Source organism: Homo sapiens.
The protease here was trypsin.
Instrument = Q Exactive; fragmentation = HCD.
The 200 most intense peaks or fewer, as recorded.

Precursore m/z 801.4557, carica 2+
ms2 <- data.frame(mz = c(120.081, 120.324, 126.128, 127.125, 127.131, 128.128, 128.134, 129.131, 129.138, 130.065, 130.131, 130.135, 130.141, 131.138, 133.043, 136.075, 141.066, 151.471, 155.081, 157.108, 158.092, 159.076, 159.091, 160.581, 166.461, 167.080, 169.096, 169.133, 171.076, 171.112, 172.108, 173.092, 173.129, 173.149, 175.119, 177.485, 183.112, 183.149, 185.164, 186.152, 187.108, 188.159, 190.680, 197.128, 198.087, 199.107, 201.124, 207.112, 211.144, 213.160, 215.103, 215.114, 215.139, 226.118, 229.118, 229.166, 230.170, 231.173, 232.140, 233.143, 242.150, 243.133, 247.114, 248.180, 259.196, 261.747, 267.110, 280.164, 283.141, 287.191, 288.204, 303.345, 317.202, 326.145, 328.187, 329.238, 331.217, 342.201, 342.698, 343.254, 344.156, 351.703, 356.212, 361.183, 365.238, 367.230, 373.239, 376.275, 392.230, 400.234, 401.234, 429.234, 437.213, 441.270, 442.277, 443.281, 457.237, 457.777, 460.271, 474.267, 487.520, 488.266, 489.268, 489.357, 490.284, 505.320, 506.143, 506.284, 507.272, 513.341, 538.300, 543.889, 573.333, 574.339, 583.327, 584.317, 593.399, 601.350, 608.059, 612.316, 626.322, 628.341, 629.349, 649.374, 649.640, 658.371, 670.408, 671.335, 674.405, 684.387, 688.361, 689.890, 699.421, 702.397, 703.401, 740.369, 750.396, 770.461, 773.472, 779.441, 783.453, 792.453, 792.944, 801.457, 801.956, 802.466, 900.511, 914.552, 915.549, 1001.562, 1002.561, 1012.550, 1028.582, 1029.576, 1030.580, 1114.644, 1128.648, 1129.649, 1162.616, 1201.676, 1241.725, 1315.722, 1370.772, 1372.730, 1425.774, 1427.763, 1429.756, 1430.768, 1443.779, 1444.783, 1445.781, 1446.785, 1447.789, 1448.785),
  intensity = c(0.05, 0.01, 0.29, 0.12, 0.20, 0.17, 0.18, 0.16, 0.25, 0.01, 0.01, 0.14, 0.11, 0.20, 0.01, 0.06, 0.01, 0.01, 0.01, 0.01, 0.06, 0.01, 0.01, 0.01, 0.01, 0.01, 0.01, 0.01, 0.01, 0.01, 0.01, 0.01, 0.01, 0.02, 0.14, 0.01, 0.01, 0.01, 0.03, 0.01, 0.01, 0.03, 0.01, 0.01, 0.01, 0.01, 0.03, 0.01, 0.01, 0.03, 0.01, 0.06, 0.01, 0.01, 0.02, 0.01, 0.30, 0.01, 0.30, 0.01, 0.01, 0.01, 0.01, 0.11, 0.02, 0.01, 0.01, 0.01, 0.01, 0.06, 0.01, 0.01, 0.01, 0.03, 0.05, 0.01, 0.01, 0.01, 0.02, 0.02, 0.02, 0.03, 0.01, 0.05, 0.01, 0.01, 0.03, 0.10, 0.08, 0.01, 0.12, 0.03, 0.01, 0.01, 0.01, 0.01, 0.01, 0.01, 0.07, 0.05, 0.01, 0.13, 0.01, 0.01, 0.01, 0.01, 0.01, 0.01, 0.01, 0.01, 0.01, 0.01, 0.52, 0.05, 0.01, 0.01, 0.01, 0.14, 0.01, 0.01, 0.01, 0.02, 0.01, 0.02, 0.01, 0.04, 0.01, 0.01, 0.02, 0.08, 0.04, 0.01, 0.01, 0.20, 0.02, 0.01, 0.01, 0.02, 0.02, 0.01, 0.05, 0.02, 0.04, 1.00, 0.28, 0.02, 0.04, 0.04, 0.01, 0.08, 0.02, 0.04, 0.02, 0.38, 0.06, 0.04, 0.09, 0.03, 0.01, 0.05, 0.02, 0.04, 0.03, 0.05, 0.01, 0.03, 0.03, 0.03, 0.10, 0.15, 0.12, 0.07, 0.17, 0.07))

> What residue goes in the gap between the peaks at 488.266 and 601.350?
The residue mass of leucine or isoleucine (L/I) is 113.084, which matches the gap of 113.084.

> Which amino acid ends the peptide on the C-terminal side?
The residue is arginine (R).

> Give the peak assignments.
175.12 -> y1 +R, 232.14 -> y2 +G, 361.18 -> y3 +E, 474.27 -> y4 +L, 573.33 -> y5 +V, 688.36 -> y6 +D, 900.51 -> y8 +VL, 1001.56 -> y9 +T, 1114.64 -> y10 +L, 1201.68 -> y11 +S, 1315.72 -> y12 +N, 287.19 -> b1 +(tmt)-G, 401.23 -> b2 +N, 488.27 -> b3 +S, 601.35 -> b4 +L, 702.40 -> b5 +T, 914.55 -> b7 +VL, 1029.58 -> b8 +D, 1128.65 -> b9 +V, 1241.73 -> b10 +L, 1370.77 -> b11 +E, 157.11 -> y1-H2O, 158.09 -> y1-NH3, 215.11 -> y2-NH3, 344.16 -> y3-NH3, 457.24 -> y4-NH3, 671.34 -> y6-NH3, 684.39 -> b5-H2O, 783.45 -> b6-H2O, 1012.55 -> b8-NH3, 259.20 -> a1, 373.24 -> a2, 460.27 -> a3, 674.41 -> a5, 792.45 -> parent-H2O^2, 792.94 -> parent-NH3^2, 801.46 -> parent^2, 173.13 -> SL-CO internal, 183.11 -> SL-H2O internal, 185.16 -> VL-CO internal, 187.11 -> DV-CO internal, 197.13 -> LT-H2O internal, 201.12 -> SL internal, 213.16 -> VL internal, 215.10 -> DV internal, 215.14 -> LT internal, 229.12 -> LD internal, 243.13 -> LE internal, 328.19 -> VLD internal, 342.20 -> VLE internal, 429.23 -> TVLD internal, 441.27 -> LDVL internal, 230.17 -> intact tag, 126.13 -> reporter, 127.13 -> reporter, 127.13 -> reporter, 128.13 -> reporter, 128.13 -> reporter, 129.13 -> reporter, 129.14 -> reporter, 130.13 -> reporter, 130.14 -> reporter, 130.14 -> reporter, 131.14 -> reporter, 231.17 -> intact tag M+1, 233.14 -> y2 M+1, 489.27 -> b3 M+1, 574.34 -> y5 M+1, 703.40 -> b5 M+1, 801.96 -> parent^2 M+1, 915.55 -> b7 M+1, 1002.56 -> y9 M+1, 1030.58 -> b8 M+1, 1129.65 -> b9 M+1

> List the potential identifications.
(tmt)-GNSLTVLDVLEGR
Chance of being right: 99%

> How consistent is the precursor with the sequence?
Compared with the calculated m/z (801.4566), the error amounts to -1.2 ppm.